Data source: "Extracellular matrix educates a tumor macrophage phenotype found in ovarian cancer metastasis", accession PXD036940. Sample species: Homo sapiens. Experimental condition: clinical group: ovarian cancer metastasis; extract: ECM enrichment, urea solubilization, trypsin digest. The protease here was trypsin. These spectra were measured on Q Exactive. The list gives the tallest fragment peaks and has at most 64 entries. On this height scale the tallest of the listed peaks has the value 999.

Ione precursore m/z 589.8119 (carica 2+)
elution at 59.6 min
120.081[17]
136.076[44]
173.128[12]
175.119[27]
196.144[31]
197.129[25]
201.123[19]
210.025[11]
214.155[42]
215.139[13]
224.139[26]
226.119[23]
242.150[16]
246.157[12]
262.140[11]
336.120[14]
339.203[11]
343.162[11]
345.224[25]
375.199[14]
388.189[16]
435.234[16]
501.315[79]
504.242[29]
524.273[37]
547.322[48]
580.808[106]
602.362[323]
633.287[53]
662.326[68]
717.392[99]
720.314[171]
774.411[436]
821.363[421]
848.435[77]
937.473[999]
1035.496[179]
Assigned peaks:
y1: 175.12
y3: 345.22
y5: 501.32
y6: 602.36
y7: 717.39
y8: 774.41
y9: 937.47
b2: 242.15
b2-H2O: 224.14
b3-NH3: 388.19
a2: 214.16
parent-H2O^2: 580.81
internal YGD: 336.12
immonium Y: 136.08
Possible peptides:
1) QLYGDTGVLGR: 0.99
PTMs: none
Chemical formula: C51H83N15O17
Precursor mass error: +0.1 ppm
Share of listed intensity explained: 63%
Bond coverage: 7 of 10
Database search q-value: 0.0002
Protein match: Complement component C8 gamma chain (C8G, P07360)
Order taken from the database: Q1-L2, G7-V8, L9-G10